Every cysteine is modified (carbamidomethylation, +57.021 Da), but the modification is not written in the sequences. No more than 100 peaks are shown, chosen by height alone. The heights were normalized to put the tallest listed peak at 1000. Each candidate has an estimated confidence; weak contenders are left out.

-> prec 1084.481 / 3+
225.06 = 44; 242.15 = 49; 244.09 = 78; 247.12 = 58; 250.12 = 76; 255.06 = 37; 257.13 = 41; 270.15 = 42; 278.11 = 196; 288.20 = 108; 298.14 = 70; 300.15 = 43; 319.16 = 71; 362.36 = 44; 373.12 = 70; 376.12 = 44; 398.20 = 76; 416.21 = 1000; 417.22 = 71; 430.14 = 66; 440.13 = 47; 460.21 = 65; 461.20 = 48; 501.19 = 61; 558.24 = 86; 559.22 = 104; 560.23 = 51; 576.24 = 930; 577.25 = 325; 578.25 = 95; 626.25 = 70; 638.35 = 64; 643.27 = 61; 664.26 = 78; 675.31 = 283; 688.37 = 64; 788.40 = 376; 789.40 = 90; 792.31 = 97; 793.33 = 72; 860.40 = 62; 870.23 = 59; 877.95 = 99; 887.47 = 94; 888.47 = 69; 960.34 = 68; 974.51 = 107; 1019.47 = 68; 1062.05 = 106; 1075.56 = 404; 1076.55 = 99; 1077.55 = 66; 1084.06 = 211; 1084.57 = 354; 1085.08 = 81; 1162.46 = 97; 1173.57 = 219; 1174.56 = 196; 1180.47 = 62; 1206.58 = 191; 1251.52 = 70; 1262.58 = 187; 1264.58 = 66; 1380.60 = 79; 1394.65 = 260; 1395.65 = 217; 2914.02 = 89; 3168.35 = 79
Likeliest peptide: NYDGDVQSDSVAQGYGSLGMMTSVLVCPDGK selected as M+1, probability 0.45; alternatively NYDGDVQSDSVAQ(deam)GYGSLGMMTSVLVCPDGK, probability 0.45
Source protein: Isocitrate dehydrogenase [NADP] cytoplasmic (IDH1, O75874)
Neutral mass: 3250.421 Da (M+1 peak)
Fragment assignments (top candidate):
m/z 250.12: a2
m/z 278.11: b2
m/z 319.16: y3
m/z 373.12: int CPD
m/z 376.12: b3-NH3
m/z 398.20: y4-H2O
m/z 416.21: y4
m/z 417.22: y4 13C
m/z 430.14: int CPDG
m/z 558.24: y5-H2O
m/z 559.22: y5-NH3
m/z 576.24: y5
m/z 577.25: y5 13C
m/z 578.25: y5 13C2
m/z 664.26: b6
m/z 675.31: y6
m/z 788.40: y7
m/z 789.40: y7 13C
m/z 792.31: b7
m/z 887.47: y8
m/z 888.47: y8 13C
m/z 974.51: y9
m/z 1075.56: y10
m/z 1162.46: b11-H2O
m/z 1180.47: b11
m/z 1206.58: y11
m/z 1251.52: b12
m/z 1394.65: y13
m/z 1395.65: y13 13C

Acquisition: Origin (species): Homo sapiens. Biopsies homogenized in sodium deoxycholate buffer, filter-aided trypsin digestion, ethyl acetate phase inversion cleanup; nanoLC on 50 cm C18 column, 225 min gradient, Q Exactive Plus positive mode DDA top12; technical triplicates. Recorded for this sample: material: colon mucosa biopsy; clinical group: rheumatoid arthritis, gastrointestinal healthy; method: label-free LC-MS/MS, Q Exactive Plus, positive DDA. Digestion protease: trypsin. Fragmentation type: HCD.